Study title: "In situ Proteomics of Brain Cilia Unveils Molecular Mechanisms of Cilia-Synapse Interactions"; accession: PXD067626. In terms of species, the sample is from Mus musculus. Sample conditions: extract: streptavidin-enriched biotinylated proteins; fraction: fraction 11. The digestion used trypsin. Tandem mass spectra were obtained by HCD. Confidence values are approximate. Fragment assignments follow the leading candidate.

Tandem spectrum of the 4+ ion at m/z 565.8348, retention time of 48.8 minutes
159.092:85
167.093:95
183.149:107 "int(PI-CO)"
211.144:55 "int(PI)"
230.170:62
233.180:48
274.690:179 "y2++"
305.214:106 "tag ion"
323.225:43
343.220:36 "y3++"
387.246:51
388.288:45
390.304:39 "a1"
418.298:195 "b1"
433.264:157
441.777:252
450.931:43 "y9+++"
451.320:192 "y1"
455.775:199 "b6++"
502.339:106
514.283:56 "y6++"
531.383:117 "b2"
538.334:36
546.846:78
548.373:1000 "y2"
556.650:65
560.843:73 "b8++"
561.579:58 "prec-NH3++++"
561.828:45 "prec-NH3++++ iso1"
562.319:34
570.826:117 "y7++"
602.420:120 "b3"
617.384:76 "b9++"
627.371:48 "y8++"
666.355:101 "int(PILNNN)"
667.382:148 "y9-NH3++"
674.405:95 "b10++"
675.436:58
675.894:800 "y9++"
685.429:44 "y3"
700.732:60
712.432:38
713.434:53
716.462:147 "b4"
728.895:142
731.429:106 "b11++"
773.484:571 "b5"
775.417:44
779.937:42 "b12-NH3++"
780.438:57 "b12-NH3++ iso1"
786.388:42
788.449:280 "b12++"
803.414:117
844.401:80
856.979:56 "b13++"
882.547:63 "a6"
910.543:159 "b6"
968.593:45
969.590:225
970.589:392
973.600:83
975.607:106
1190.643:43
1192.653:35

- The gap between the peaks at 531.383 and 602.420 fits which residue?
  Subtraction gives 71.037, which matches the residue mass of alanine (A) (71.037).

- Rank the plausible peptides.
  [TMTpro]-LLANGHPILNNNHPK[TMTpro] 99%

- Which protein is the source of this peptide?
  Ceramide synthase 2 (Cers2, Q924Z4), residues 364 to 378.